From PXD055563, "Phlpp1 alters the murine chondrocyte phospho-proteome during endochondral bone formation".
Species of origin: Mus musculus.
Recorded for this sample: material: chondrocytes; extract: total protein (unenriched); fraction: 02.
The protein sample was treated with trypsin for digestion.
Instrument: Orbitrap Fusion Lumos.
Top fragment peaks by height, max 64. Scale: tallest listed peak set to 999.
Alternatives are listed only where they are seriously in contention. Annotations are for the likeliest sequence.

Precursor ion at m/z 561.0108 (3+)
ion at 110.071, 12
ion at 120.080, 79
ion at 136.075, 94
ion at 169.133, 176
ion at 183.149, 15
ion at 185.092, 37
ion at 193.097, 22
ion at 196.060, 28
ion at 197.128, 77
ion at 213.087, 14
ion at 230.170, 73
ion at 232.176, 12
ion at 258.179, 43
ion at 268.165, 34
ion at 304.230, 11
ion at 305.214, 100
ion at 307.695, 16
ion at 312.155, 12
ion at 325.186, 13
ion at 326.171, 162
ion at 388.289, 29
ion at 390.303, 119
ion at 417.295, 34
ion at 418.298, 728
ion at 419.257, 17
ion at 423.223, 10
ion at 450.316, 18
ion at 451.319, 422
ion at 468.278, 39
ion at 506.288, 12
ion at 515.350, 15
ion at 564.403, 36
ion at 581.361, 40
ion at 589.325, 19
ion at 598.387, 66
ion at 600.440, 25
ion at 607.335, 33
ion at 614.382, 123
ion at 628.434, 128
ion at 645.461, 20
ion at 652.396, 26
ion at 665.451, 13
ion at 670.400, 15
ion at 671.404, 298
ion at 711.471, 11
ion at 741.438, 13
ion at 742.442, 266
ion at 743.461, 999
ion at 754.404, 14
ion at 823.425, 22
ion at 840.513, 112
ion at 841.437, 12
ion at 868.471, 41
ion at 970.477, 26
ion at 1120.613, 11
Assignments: imm(Y) (136.075) | PV-CO internal (169.133) | DP-CO internal (185.092) | PV internal (197.128) | DP internal (213.087) | PVA internal (268.165) | intact tag (305.214) | y2^2 (307.695) | DPV internal (312.155) | PVAG internal (325.186) | PLD internal (326.171) | a1 (390.303) | b1 (418.298) | PLDP internal (423.223) | y1 (451.319) | b2 (515.350) | a3 (600.440) | y2 (614.382) | b3 (628.434) | y3 (671.404) | y4 (742.442) | b4 (743.461) | b5 (840.513)
Best hit: [TMTpro]-IPLDPVAGYK[TMTpro] - confident, 99%
PTMs: a TMTpro tag on the N-terminus and a TMTpro tag on K10 | Error: -0.1 ppm | Explained intensity: 82% | Cleavages seen: 9 of 9 | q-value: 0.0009 | From protein: Alpha-2-HS-glycoprotein (AHSG, P12763) | Location: 19-28 | Measured neutral mass: 1680.011 Da | Peptide ends: one end was not made by the enzyme | Order not shown by the fragments: none